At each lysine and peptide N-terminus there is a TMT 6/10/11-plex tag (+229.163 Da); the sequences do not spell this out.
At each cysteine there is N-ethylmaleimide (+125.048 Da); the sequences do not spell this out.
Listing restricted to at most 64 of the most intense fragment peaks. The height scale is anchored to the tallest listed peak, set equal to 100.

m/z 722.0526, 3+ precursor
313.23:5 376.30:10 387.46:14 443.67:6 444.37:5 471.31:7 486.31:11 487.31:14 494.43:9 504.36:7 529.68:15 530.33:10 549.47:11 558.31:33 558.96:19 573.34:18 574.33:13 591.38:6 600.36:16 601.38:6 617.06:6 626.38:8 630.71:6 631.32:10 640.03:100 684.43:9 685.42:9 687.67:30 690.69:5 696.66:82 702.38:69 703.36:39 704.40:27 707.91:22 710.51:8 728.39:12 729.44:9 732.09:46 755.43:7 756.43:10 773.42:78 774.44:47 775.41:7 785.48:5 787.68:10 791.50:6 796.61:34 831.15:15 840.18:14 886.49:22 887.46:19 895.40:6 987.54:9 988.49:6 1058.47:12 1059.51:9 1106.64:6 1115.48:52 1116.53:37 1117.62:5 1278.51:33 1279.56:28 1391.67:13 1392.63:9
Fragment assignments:
b_11²⁺	640.03
b_12²⁺	696.66
y_5	773.42
y_4	702.38
b_10	1115.48
y_5 isotope	774.44
b_13²⁺	732.09
y_4 isotope	703.36
b_10 isotope	1116.53
b_11	1278.51
b_10²⁺	558.31
b_11 isotope	1279.56
y_6	886.49
y_3-H2O	573.34
b_4	600.36
b_15²⁺	831.15
b_9²⁺	529.68
y_2-NH3	487.31
y_5²⁺	387.46
b_12	1391.67
b_9	1058.47
b_5	728.39
y_2-H2O	486.31
b_10-H2O²⁺	549.47
y_1	376.30
b_14²⁺	787.68
y_5-NH3	756.43
b_8²⁺	494.43
y_4-H2O	684.43
b_8	987.54
b_9 isotope	1059.51
b_12 isotope	1392.63
y_2	504.36
b_3	471.31
y_5-H2O	755.43
y_3	591.38
y_6²⁺	443.67
b_4 isotope	601.38
b_11-H2O²⁺	630.71
b_8 isotope	988.49
y_8	1106.64
b_6	785.48
Putative IDs:
* AGLEQGSDAGYLAE[Dehydrated]SQK [likely, 65%]
* AGLEQGSDAGYLAES[Dehydrated]QK [long shot, 25%]
Localization is not certain.
Protein match: Trifunctional enzyme subunit alpha, mitochondrial (Hadha, Q8BMS1) | Location: 310-326

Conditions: Source species: Mus musculus. The protein sample was treated with trypsin for digestion. Peptides were fragmented with CID and the spectra were recorded on LTQ Orbitrap Velos. Fragment m/z values are accurate only to about 0.5.